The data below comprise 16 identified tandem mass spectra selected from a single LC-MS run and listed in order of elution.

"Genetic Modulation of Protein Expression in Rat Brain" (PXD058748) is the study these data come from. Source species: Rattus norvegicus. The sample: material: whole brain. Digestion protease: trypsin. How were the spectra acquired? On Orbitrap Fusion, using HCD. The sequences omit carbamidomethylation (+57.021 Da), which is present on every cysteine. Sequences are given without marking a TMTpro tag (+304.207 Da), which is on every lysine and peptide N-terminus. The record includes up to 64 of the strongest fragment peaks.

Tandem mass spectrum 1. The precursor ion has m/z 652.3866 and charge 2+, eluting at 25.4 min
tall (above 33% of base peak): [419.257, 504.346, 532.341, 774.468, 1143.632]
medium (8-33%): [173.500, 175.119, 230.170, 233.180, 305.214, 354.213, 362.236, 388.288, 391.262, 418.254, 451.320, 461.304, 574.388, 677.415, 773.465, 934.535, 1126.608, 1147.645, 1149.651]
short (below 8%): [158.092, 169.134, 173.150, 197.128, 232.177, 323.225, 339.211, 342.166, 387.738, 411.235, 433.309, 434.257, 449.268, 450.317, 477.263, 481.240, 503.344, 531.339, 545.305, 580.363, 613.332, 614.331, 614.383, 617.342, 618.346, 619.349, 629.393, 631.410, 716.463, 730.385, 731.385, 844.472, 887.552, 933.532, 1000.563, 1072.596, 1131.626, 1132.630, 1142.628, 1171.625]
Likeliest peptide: GVIGTSGGPVR
Certainty: probable, 90%
Fragment annotation: 158.092: y1-NH3+, 175.119: y1+, 305.214: tag ion, 354.213: y3-NH3+, 362.236: b1+, 411.235: y4-NH3+, 433.309: a2+, 461.304: b2+, 574.388: b3+, 631.410: b4+, 730.385: y8+, 933.532: b8+

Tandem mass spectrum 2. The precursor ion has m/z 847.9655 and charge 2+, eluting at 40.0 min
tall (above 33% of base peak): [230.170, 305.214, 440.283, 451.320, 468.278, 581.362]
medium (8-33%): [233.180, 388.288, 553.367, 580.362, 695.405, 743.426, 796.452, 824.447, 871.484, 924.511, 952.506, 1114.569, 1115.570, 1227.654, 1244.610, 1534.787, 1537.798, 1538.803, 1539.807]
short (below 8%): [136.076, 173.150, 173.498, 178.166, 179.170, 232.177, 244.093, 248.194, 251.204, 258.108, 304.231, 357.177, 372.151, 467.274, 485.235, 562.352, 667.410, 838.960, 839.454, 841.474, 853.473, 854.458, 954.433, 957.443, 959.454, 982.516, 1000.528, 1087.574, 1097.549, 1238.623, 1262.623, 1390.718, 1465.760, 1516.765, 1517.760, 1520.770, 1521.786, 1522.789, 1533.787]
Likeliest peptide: YINEQYEK
Certainty: secure, 99%
Fragment annotation: 136.076: immonium Y, 244.093: int(NE), 258.108: int(EQ), 305.214: tag ion, 357.177: int(INE), 372.151: int(NEQ), 440.283: a1+, 451.320: y1+, 468.278: b1+, 485.235: int(INEQ), 553.367: a2+, 562.352: y2-H2O+, 580.362: y2+, 581.362: b2+, 667.410: a3+, 695.405: b3+, 743.426: y3+, 796.452: a4+, 824.447: b4+, 838.960: prec-H2O++, 839.454: prec-NH3++, 853.473: y4-H2O+, 854.458: y4-NH3+, 871.484: y4+, 924.511: a5+, 952.506: b5+, 982.516: y5-H2O+, 1000.528: y5+, 1087.574: a6+, 1097.549: b6-H2O+, 1114.569: y6+, 1115.570: b6+, 1227.654: y7+, 1244.610: b7+

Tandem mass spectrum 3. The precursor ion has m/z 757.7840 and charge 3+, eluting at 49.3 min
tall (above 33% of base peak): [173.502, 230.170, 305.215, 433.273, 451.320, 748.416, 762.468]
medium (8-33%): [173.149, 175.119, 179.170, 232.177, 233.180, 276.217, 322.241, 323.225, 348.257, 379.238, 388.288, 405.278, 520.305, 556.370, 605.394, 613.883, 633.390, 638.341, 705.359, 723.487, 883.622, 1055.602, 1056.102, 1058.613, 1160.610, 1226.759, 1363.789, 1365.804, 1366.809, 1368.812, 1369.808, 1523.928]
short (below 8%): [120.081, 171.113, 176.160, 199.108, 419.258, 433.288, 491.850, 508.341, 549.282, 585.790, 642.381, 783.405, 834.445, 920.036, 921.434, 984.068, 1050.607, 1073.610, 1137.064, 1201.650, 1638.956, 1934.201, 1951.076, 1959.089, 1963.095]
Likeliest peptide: QSLDPTVDEVKK
Certainty: secure, 99%
Fragment annotation: 171.113: int(PT-CO), 199.108: int(PT), 305.215: tag ion, 405.278: a1+, 433.273: b1+, 451.320: y1+, 491.850: y3++, 520.305: b2+, 556.370: y4++, 605.394: a3+, 613.883: y5++, 633.390: b3+, 748.416: b4+, 762.468: y8++, 883.622: y2+, 920.036: y11++, 1160.610: b8+, 1226.759: y5+, 1523.928: y8+, 1638.956: y9+

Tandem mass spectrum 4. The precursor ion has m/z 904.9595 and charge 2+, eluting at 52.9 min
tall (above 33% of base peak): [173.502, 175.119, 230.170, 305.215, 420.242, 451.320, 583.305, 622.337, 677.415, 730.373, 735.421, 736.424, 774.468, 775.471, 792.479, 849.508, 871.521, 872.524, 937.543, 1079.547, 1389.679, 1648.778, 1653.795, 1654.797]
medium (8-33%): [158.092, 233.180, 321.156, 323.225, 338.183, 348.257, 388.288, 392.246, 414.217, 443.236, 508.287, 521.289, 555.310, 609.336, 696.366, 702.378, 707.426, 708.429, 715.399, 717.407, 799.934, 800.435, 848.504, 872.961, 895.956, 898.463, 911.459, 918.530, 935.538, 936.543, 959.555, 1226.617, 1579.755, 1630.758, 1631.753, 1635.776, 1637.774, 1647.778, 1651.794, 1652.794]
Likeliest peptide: DYFPATNSTAVYR
Certainty: secure, 99%
Fragment annotation: 158.092: y1-NH3+, 175.119: y1+, 305.215: tag ion, 321.156: y2-NH3+, 338.183: y2+, 392.246: a1+, 420.242: b1+, 508.287: y4+, 555.310: a2+, 583.305: b2+, 609.336: y5+, 696.366: y6+, 702.378: a3+, 730.373: b3+, 895.956: prec-H2O++, 898.463: b5+, 911.459: y8+, 1079.547: y10+, 1226.617: y11+, 1389.679: y12+
Likely also present: SETILSPPPEK, charge 2, m/z 903.53; its peaks: 451.320: y1+, 521.289: b2+, 622.337: b3+, 677.415: y3+, 735.421: b4+, 774.468: y4+, 848.504: b5+, 871.521: y5+, 935.538: b6+

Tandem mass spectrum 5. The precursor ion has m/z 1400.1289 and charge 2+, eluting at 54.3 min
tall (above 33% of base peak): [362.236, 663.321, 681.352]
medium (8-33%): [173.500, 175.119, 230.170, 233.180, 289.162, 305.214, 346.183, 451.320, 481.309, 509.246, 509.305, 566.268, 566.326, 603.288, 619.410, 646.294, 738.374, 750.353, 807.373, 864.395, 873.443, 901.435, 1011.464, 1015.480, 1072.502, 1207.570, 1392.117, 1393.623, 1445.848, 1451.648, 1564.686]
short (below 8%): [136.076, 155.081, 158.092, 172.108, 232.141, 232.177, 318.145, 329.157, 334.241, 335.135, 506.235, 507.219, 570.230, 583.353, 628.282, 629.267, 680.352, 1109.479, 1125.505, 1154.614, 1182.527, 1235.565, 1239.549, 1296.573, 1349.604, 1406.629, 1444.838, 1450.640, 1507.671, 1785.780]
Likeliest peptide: GFGDGYNGYGGGPGGGNFGGSPGYGGGR
Certainty: secure, 99%
Fragment annotation: 136.076: immonium Y, 155.081: int(GP), 158.092: y1-NH3+, 175.119: y1+, 232.141: y2+, 289.162: y3+, 305.214: tag ion, 318.145: int(PGY), 329.157: y4-NH3+, 334.241: a1+, 335.135: int(GYN), 346.183: y4+, 362.236: b1+, 481.309: a2+, 509.246: y5+, 509.305: b2+, 566.268: y6+, 566.326: b3+, 646.294: y7-NH3+, 663.321: y7+, 681.352: b4+, 738.374: b5+, 750.353: y8+, 807.373: y9+, 864.395: y10+, 873.443: a6+, 901.435: b6+, 1011.464: y11+, 1015.480: b7+, 1072.502: b8+, 1125.505: y12+, 1182.527: y13+, 1207.570: a9+, 1235.565: b9+, 1239.549: y14+, 1296.573: y15+, 1349.604: b11+, 1393.623: y16+, 1406.629: b12+, 1450.640: y17+, 1507.671: y18+, 1564.686: y19+

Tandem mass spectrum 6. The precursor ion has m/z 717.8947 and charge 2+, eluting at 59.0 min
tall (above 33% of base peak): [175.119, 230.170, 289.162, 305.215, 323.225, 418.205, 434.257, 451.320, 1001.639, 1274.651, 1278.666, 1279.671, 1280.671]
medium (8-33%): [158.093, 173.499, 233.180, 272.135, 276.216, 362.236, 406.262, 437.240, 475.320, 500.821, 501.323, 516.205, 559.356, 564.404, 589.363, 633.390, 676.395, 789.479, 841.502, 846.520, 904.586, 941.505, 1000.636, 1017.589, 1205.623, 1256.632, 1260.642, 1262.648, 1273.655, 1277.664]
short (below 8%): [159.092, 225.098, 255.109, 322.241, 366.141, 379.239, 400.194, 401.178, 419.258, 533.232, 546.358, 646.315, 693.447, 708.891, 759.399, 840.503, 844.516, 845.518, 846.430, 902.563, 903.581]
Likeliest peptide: GLNSLLDENR
Certainty: secure, 99%
Fragment annotation: 158.093: y1-NH3+, 175.119: y1+, 272.135: y2-NH3+, 289.162: y2+, 305.215: tag ion, 362.236: b1+, 400.194: y3-H2O+, 401.178: y3-NH3+, 418.205: y3+, 475.320: b2+, 516.205: y4-NH3+, 533.232: y4+, 589.363: b3+, 646.315: y5+, 676.395: b4+, 708.891: prec-H2O++, 759.399: y6+, 789.479: b5+, 846.430: y7+, 902.563: b6+, 1017.589: b7+

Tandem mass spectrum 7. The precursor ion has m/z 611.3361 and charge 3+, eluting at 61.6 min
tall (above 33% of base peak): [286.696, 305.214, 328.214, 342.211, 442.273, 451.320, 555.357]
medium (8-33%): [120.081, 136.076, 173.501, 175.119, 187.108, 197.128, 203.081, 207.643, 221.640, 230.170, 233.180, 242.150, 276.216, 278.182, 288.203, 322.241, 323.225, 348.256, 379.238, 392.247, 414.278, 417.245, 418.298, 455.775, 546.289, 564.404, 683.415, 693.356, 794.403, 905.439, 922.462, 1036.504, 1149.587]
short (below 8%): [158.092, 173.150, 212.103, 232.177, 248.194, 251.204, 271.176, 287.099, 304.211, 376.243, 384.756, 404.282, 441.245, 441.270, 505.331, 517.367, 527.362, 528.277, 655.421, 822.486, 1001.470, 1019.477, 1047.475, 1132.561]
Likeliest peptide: HLQINQTFEELR
Certainty: secure, 99%
Fragment annotation: 120.081: immonium F, 158.092: y1-NH3+, 175.119: y1+, 221.640: b1++, 242.150: int(LQ), 271.176: y2-NH3+, 278.182: b2++, 288.203: y2+, 305.214: tag ion, 342.211: b3++, 414.278: a1+, 417.245: y3+, 442.273: b1+, 455.775: b5++, 527.362: a2+, 528.277: y4-H2O+, 546.289: y4+, 555.357: b2+, 655.421: a3+, 683.415: b3+, 693.356: y5+, 794.403: y6+, 905.439: y7-NH3+, 922.462: y7+, 1019.477: y8-NH3+, 1036.504: y8+, 1132.561: y9-NH3+, 1149.587: y9+

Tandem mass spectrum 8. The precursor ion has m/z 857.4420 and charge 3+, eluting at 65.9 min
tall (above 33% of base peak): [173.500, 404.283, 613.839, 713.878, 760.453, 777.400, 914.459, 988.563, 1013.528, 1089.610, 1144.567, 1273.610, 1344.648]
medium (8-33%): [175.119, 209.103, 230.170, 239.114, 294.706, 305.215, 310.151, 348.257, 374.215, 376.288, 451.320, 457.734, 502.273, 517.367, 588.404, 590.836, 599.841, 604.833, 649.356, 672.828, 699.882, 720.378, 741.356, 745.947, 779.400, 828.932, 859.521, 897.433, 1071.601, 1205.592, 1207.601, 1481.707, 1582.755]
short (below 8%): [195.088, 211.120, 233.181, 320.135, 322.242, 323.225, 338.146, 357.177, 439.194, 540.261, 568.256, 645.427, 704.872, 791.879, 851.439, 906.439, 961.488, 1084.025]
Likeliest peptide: VLAGDVETHAEMVHGAFQAQR
Certainty: secure, 99%
Fragment annotation: 175.119: y1+, 195.088: int(HG), 209.103: int(HA), 211.120: int(TH-CO), 239.114: int(TH), 305.215: tag ion, 310.151: int(THA), 320.135: int(HAE-H2O), 338.146: int(HAE), 357.177: int(LAGD), 374.215: y3+, 376.288: a1+, 404.283: b1+, 439.194: int(ETHA), 457.734: y8++, 502.273: y4+, 517.367: b2+, 588.404: b3+, 604.833: b9-H2O++, 613.839: b9++, 645.427: b4+, 649.356: b10++, 672.828: y12++, 704.872: b11-H2O++, 713.878: b11++, 720.378: y6+, 741.356: y13++, 760.453: b5+, 777.400: y7+, 779.400: b12++, 791.879: y14++, 828.932: b13++, 851.439: prec-H2O+++, 859.521: b6+, 897.433: y8-NH3+, 914.459: y8+, 961.488: b16++, 988.563: b7+, 1013.528: y9+, 1071.601: b8-H2O+, 1084.025: y20++, 1089.610: b8+, 1144.567: y10+, 1273.610: y11+, 1344.648: y12+, 1481.707: y13+, 1582.755: y14+

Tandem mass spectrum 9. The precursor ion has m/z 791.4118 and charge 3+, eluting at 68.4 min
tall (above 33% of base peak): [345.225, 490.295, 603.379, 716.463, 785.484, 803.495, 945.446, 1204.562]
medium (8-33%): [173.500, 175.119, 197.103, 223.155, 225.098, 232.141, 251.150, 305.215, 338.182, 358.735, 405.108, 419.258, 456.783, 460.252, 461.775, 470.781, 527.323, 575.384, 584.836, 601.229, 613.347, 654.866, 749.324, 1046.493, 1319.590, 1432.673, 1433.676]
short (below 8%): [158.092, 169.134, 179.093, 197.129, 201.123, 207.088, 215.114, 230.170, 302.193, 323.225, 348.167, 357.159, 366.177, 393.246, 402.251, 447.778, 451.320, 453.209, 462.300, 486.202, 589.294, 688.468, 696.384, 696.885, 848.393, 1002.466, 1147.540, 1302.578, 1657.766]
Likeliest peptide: NALISHLDGTTPVCEDIGR
Certainty: secure, 99%
Fragment annotation: 158.092: y1-NH3+, 169.134: int(PV-CO), 175.119: y1+, 197.103: int(SH-CO), 197.129: int(PV), 201.123: int(IS), 207.088: int(SH-H2O), 215.114: y2-NH3+, 223.155: int(HL-CO), 225.098: int(SH), 232.141: y2+, 251.150: int(HL), 305.215: tag ion, 338.182: int(ISH), 345.225: y3+, 357.159: int(PVC), 366.177: int(HLD), 405.108: int(CED), 419.258: b1+, 453.209: int(SHLD), 460.252: y4+, 461.775: b6-H2O++, 462.300: a2+, 470.781: b6++, 486.202: int(PVCE), 490.295: b2+, 527.323: b7++, 575.384: a3+, 584.836: b8++, 589.294: y5+, 601.229: int(PVCED), 603.379: b3+, 613.347: b9++, 654.866: b10-H2O++, 688.468: a4+, 716.463: b4+, 749.324: y6+, 785.484: b5-H2O+, 803.495: b5+, 848.393: y7+, 945.446: y8+, 1046.493: y9+, 1147.540: y10+, 1204.562: y11+, 1319.590: y12+, 1432.673: y13+, 1433.676: y13+ 13C

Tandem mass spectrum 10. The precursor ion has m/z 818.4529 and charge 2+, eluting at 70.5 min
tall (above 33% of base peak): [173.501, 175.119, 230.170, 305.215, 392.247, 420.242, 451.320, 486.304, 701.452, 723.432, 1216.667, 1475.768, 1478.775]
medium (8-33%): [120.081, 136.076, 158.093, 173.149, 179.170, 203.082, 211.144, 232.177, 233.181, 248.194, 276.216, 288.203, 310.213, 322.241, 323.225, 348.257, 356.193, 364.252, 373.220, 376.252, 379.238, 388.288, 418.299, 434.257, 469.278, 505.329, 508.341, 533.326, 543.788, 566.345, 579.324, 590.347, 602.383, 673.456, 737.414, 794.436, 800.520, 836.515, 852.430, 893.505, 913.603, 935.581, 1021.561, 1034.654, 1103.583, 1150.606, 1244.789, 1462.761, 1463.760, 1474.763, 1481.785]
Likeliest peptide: DLGFGVQELPTR
Certainty: secure, 99%
Fragment annotation: 120.081: immonium F, 158.093: y1-NH3+, 175.119: y1+, 305.215: tag ion, 356.193: y3-NH3+, 373.220: y3+, 392.247: a1+, 420.242: b1+, 469.278: y4-NH3+, 486.304: y4+, 505.329: a2+, 533.326: b2+, 543.788: y10-NH3++, 590.347: b3+, 737.414: b4+, 794.436: b5+, 893.505: b6+, 1021.561: b7+, 1103.583: y10+, 1150.606: b8+, 1216.667: y11+

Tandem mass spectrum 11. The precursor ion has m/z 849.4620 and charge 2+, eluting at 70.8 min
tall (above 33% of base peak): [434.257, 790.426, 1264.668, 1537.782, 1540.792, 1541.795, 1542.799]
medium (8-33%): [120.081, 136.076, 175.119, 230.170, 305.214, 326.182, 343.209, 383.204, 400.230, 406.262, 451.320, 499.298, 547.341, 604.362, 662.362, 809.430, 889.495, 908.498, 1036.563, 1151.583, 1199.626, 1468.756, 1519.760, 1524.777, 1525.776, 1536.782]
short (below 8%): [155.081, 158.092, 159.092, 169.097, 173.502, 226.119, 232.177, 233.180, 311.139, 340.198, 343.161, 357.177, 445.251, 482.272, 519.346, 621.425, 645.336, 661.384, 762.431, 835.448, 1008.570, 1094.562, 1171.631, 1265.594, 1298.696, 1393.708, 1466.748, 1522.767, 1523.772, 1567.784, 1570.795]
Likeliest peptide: ELGGEVFYVGPAR
Certainty: secure, 99%
Fragment annotation: 120.081: immonium F, 136.076: immonium Y, 155.081: int(GP), 158.092: y1-NH3+, 169.097: int(PA), 175.119: y1+, 226.119: int(GPA), 305.214: tag ion, 311.139: int(FY), 326.182: y3-NH3+, 343.161: int(GGEV), 343.209: y3+, 357.177: int(LGGE), 383.204: y4-NH3+, 400.230: y4+, 406.262: a1+, 434.257: b1+, 482.272: y5-NH3+, 499.298: y5+, 519.346: a2+, 547.341: b2+, 604.362: b3+, 645.336: y6-NH3+, 661.384: b4+, 662.362: y6+, 762.431: a5+, 790.426: b5+, 809.430: y7+, 889.495: b6+, 908.498: y8+, 1008.570: a7+, 1036.563: b7+, 1094.562: y10+, 1151.583: y11+, 1171.631: a8+, 1199.626: b8+, 1264.668: y12+, 1298.696: b9+

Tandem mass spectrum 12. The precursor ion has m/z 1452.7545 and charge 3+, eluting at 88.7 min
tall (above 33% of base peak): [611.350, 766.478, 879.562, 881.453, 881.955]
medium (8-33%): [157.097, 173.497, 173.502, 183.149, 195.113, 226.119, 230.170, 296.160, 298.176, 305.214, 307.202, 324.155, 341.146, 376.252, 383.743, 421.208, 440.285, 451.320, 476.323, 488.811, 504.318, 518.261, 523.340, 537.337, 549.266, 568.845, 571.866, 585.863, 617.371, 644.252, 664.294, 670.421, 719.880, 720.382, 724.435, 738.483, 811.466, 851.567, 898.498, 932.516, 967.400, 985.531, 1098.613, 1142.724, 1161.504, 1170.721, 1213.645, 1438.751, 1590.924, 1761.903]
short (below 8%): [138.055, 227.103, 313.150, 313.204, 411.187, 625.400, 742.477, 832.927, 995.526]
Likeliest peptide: APM[Oxidation]PLLPPPPPPEPQSSEDPISPPEPQDLSSSICK
Certainty: probable, 90%
Fragment annotation: 298.176: int(PIS), 305.214: tag ion, 313.150: int(PQS), 324.155: int(PPE), 341.146: int(PQD), 376.252: b1+, 411.187: int(SPPE), 421.208: int(PPPE), 451.320: y1+, 518.261: int(PPPPE), 549.266: int(PPEPQ), 611.350: y2+, 644.252: int(PQSSED), 664.294: int(PPEPQD), 719.880: y10++, 720.382: y10++ 13C, 724.435: y3+, 766.478: b5-CH4SO+, 811.466: y4+, 832.927: y12++, 879.562: b6-CH4SO+, 881.453: y13++, 881.955: y13++ 13C, 898.498: y5+, 985.531: y6+, 1098.613: y7+, 1170.721: b9-CH4SO+, 1213.645: y8+, 1438.751: y10+, 1590.924: b13-CH4SO+, 1761.903: y13+

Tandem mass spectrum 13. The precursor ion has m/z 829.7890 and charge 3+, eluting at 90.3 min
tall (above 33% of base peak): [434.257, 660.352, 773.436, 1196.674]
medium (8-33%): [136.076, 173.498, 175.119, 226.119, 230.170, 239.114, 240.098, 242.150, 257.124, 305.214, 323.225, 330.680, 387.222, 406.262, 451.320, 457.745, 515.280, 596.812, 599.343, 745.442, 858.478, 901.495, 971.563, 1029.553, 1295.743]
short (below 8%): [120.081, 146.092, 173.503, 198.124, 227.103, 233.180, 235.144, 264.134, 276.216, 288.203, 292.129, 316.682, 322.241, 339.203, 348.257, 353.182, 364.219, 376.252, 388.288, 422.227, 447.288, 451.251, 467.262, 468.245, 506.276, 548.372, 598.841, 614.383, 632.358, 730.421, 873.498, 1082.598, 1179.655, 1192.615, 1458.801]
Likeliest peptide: EPELQQYVPQLQNNTILR
Certainty: secure, 99%
Fragment annotation: 136.076: immonium Y, 175.119: y1+, 198.124: int(PQ-CO), 226.119: int(PQ), 227.103: int(PE), 242.150: int(LQ), 257.124: int(QQ), 264.134: int(QY-CO), 288.203: y2+, 292.129: int(QY), 305.214: tag ion, 339.203: int(PQL), 406.262: a1+, 434.257: b1+, 467.262: int(PQLQ), 468.245: int(PELQ), 598.841: y10++, 599.343: y10++ 13C, 632.358: a3+, 660.352: b3+, 730.421: y6+, 745.442: a4+, 773.436: b4+, 858.478: y7+, 873.498: a5+, 901.495: b5+, 971.563: y8+, 1029.553: b6+, 1082.598: y9-NH3+, 1179.655: y10-NH3+, 1192.615: b7+, 1196.674: y10+, 1295.743: y11+, 1458.801: y12+

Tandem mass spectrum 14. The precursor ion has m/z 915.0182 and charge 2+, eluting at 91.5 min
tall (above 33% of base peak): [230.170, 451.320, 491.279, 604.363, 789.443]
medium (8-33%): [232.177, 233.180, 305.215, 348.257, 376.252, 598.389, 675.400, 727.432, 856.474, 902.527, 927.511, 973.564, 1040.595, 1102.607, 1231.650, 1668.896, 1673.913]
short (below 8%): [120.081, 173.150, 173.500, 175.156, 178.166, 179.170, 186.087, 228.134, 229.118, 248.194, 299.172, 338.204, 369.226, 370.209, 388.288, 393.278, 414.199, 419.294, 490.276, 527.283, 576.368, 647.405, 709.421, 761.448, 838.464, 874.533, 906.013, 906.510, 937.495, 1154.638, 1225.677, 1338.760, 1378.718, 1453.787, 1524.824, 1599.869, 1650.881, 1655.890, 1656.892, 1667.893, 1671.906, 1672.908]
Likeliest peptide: ADIANLAEEFK
Certainty: secure, 99%
Fragment annotation: 120.081: immonium F, 186.087: int(AN), 228.134: int(NL), 229.118: int(DI), 299.172: int(IAN), 305.215: tag ion, 348.257: a1+, 370.209: int(ANLA), 376.252: b1+, 414.199: int(DIAN), 451.320: y1+, 491.279: b2+, 576.368: a3+, 598.389: y2+, 604.363: b3+, 647.405: a4+, 675.400: b4+, 709.421: y3-H2O+, 727.432: y3+, 761.448: a5+, 789.443: b5+, 838.464: y4-H2O+, 856.474: y4+, 874.533: a6+, 902.527: b6+, 906.013: prec-H2O++, 906.510: prec-NH3++, 927.511: y5+, 973.564: b7+, 1040.595: y6+, 1102.607: b8+, 1154.638: y7+, 1225.677: y8+, 1231.650: b9+, 1338.760: y9+, 1378.718: b10+, 1453.787: y10+

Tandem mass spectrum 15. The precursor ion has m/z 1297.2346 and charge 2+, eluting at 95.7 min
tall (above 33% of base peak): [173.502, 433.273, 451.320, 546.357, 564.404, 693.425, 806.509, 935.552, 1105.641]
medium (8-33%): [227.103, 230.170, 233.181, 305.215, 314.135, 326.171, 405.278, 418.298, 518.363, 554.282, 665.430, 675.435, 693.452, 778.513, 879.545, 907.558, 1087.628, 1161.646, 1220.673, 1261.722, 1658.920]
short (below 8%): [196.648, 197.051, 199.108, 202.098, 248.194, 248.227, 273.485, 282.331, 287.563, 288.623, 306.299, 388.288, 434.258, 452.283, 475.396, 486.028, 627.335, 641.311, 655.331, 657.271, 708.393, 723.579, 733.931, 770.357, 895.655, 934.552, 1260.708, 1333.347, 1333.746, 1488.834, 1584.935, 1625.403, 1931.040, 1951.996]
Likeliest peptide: QLFLEPEVLDPESVELK
Certainty: secure, 99%
Fragment annotation: 199.108: int(EP-CO), 227.103: int(EP), 305.215: tag ion, 314.135: int(PES), 326.171: int(PEV), 405.278: a1+, 433.273: b1+, 451.320: y1+, 518.363: a2+, 546.357: b2+, 554.282: int(PEVLD), 564.404: y2+, 655.331: int(PESVEL), 665.430: a3+, 675.435: y3-H2O+, 693.425: b3+, 693.452: y3+, 778.513: a4+, 806.509: b4+, 879.545: y5+, 907.558: a5+, 935.552: b5+, 1087.628: y7-H2O+, 1105.641: y7+, 1161.646: b7+, 1220.673: y8+, 1260.708: b8+, 1261.722: b8+ 13C, 1333.746: y9+, 1488.834: b10+, 1658.920: y12+

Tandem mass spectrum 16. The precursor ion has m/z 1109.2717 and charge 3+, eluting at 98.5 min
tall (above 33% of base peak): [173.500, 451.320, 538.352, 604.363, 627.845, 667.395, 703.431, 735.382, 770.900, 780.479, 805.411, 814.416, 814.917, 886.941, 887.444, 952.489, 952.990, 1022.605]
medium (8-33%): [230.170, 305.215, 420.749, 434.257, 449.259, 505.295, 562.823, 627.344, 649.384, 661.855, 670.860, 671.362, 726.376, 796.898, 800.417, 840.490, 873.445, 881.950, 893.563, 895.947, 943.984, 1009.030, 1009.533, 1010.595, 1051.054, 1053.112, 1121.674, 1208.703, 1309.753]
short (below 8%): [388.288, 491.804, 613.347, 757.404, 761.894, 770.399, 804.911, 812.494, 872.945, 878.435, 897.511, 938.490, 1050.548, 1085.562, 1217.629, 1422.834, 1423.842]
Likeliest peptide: EAVVHGLNESEASYLITSVELLESK
Certainty: secure, 99%
Fragment annotation: 305.215: tag ion, 420.749: b5++, 434.257: b1+, 449.259: b6++, 451.320: y1+, 505.295: b2+, 538.352: y2+, 562.823: b8++, 604.363: b3+, 627.344: b9++, 627.845: b9++ 13C, 649.384: y3-H2O+, 661.855: b10-H2O++, 667.395: y3+, 670.860: b10++, 671.362: b10++ 13C, 703.431: b4+, 726.376: b11-H2O++, 735.382: b11++, 761.894: b12-H2O++, 770.900: b12++, 780.479: y4+, 805.411: b13-H2O++, 812.494: a5+, 814.416: b13++, 814.917: b13++ 13C, 840.490: b5+, 886.941: b14-H2O++, 887.444: b14-H2O++ 13C, 893.563: y5+, 895.947: b14++, 897.511: b6+, 943.984: b15-NH3++, 952.489: b15++, 952.990: b15++ 13C, 1009.030: b16++, 1010.595: b7+, 1022.605: y6+, 1050.548: b17-H2O++, 1051.054: b17-H2O++ 13C, 1121.674: y7+, 1208.703: y8+, 1309.753: y9+, 1422.834: y10+, 1423.842: y10+ 13C